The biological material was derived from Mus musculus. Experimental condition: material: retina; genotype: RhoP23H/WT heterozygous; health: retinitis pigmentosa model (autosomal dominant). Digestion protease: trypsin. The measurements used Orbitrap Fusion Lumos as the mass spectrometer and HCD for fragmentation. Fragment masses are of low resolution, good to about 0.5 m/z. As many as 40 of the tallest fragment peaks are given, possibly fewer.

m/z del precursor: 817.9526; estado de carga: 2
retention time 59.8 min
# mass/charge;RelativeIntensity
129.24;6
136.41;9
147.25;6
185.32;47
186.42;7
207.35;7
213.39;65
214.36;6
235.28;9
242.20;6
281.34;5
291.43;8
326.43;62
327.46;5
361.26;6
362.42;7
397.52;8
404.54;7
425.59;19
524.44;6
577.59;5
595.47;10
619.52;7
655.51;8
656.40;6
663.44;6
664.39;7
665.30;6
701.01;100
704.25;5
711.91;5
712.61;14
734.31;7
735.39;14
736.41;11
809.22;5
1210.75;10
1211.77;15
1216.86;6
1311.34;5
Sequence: LVLVGDGGTGK(+43.01)TTFVK [long shot, 30%]
Observed mass: 1633.891 Da
Explained peaks:
m/z 129.24: y1-H2O
m/z 147.25: y1
m/z 185.32: a2
m/z 213.39: b2
m/z 326.43: b3
m/z 397.52: a4
m/z 425.59: b4
m/z 595.47: y5
m/z 655.51: y13++
m/z 809.22: p-H2O++
m/z 1210.75: y12